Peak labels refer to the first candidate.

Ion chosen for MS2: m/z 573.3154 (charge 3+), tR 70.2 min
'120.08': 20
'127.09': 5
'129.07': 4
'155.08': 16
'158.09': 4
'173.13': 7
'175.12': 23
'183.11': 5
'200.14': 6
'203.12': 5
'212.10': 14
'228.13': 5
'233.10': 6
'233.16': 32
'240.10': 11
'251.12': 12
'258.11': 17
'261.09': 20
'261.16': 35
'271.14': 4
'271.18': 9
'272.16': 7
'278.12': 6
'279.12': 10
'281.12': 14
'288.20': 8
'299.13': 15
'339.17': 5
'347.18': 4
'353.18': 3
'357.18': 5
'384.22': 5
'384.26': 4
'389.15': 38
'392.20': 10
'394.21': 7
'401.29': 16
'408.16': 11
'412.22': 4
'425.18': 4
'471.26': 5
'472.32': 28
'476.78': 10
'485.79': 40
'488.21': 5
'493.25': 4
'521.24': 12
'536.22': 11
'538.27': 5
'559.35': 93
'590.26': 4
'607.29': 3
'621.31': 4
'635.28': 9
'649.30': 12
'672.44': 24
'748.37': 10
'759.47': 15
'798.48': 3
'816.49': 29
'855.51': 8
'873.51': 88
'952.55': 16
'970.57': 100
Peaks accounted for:
- 175.12: y1
- 288.20: y2
- 401.29: y3
- 472.32: y4
- 559.35: y5
- 672.44: y6
- 759.47: y7
- 816.49: y8
- 873.51: y9
- 970.57: y10
- 485.79: y10++
- 261.16: b2
- 392.20: b3
- 521.24: b4
- 649.30: b5
- 748.37: b6
- 158.09: y1-NH3
- 271.18: y2-NH3
- 384.26: y3-NH3
- 798.48: y8-H2O
- 855.51: y9-H2O
- 952.55: y10-H2O
- 476.78: y10-H2O++
- 233.16: a2
- 493.25: a4
- 621.31: a5
- 127.09: PG-CO internal
- 155.08: PG internal
- 200.14: QV-CO internal
- 212.10: PGG internal
- 228.13: QV internal
- 233.10: ME-CO internal
- 240.10: EQ-H2O internal
- 251.12: FM-CO internal
- 258.11: EQ internal
- 261.09: ME internal
- 272.16: LSA internal
- 279.12: FM internal
- 299.13: PGGS internal
- 339.17: EQV-H2O internal
- 357.18: EQV internal
- 389.15: MEQ internal
- 408.16: FME internal
- 412.22: PGGSL internal
- 488.21: MEQV internal
- 536.22: FMEQ internal
- 120.08: immonium F
Suggested sequence: IFMEQVPGGSLSALLR
Conf.: confident
PTMs: none
Intensity explained: 90%
Backbone bonds with an ion: 14 of 15
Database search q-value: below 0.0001
Neutral mass: 1716.924 Da
Stretches of unproven order: I1-F2

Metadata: Source species: Canis lupus familiaris. Sample details: strain: MDCK; material: cells; genotype: FLAG-tagged ASK1 stable expression with tetracycline-inducible Scrib shRNA; extract: biotin switch, anti-FLAG immunoprecipitation of ASK1, trypsin digest. The digesting enzyme was trypsin. Acquired on Q Exactive.